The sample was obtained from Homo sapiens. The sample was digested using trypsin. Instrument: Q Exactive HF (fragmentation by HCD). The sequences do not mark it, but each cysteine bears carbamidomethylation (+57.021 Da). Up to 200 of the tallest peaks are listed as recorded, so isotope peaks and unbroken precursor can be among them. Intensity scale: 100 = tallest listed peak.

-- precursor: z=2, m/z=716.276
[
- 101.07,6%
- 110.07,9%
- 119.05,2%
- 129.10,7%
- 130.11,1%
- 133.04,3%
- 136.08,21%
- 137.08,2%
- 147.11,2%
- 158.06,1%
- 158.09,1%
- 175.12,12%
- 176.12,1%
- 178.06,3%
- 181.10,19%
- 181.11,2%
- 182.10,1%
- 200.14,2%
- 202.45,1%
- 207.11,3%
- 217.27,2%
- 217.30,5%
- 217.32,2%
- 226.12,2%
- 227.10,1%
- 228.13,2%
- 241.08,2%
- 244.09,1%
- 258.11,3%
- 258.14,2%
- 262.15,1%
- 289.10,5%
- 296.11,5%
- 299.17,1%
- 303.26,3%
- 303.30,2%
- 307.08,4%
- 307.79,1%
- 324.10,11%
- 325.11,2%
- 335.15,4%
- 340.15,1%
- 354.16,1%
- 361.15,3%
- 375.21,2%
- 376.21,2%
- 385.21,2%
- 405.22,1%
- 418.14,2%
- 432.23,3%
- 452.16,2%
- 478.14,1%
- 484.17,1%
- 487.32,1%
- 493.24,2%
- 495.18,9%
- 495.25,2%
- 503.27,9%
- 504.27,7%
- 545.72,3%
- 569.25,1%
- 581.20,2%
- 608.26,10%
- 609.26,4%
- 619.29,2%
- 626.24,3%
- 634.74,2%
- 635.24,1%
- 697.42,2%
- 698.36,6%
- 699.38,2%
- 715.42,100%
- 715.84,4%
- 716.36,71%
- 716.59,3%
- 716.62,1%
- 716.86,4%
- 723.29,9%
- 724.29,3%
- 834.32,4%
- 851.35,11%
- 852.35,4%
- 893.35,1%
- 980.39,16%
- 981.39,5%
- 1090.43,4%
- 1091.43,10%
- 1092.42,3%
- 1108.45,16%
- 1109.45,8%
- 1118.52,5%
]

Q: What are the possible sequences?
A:
1. YCQEQDLCCR (confident)

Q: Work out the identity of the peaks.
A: Imm-Q (101.07); Imm-C(cam) (133.04); Imm-Y (136.08); Imm-Y M+1 (137.08); y1-NH3+ (158.09); y1+ (175.12); y1+ M+1 (176.12); int QD (244.09); int QE (258.11); int CQ (289.10); a2+ (296.11); b2+ (324.10); b2+ M+1 (325.11); y2+ (335.15); int CQE (418.14); b3+ (452.16); y3+ (495.18); y8-H2O++ (545.72); b4+ (581.20); y4+ (608.26); y4+ M+1 (609.26); y9-NH3++ (626.24); y9++ (634.74); y9++ M+1 (635.24); y5+ (723.29); y5+ M+1 (724.29); y6-NH3+ (834.32); y6+ (851.35); y6+ M+1 (852.35); y7+ (980.39); y7+ M+1 (981.39); y8-H2O+ (1090.43); y8-NH3+ (1091.43); y8+ (1108.45); y8+ M+1 (1109.45)

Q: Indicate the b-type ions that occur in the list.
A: b2, b3 and b4.

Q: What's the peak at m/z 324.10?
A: The peak at m/z 324.10 is assigned to b2+, which represents the first 2 residues (YC), charge 1+.